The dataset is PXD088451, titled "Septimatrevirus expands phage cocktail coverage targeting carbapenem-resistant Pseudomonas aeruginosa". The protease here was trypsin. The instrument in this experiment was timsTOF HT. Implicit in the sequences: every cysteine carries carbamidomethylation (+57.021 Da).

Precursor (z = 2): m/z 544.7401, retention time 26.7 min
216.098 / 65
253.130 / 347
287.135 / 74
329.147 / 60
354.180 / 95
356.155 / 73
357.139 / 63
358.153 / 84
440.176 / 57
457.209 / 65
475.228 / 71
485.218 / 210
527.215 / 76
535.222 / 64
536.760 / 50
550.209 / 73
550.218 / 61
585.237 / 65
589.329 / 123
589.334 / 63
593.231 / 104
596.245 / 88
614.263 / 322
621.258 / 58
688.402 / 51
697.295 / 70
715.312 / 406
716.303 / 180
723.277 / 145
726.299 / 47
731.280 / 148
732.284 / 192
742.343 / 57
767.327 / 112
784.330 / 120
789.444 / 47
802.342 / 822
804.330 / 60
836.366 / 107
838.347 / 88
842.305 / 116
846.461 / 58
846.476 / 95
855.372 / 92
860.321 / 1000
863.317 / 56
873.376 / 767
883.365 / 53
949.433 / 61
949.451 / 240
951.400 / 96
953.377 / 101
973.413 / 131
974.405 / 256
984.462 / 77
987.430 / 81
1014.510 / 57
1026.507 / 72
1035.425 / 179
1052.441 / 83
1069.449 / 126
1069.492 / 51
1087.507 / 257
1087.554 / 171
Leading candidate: TNASTEMTPH [confident, 99%]
Molecular formula: C43H69N13O18S
Theoretical neutral mass: 1087.4604 Da
Error: +4.8 ppm
Share of listed intensity explained: 41%
Matched peaks: 216.098 = b(2), 253.130 = y(2), 287.135 = b(3), 354.180 = y(3), 356.155 = b(4)-H2O, 357.139 = b(4)-NH3, 358.153 = y(6)++, 457.209 = b(5)-H2O, 485.218 = y(4), 596.245 = y(5)-H2O, 614.263 = y(5), 697.295 = y(6)-H2O, 715.312 = y(6), 784.330 = y(7)-H2O, 802.342 = y(7), 855.372 = y(8)-H2O, 873.376 = y(8), 987.430 = y(9)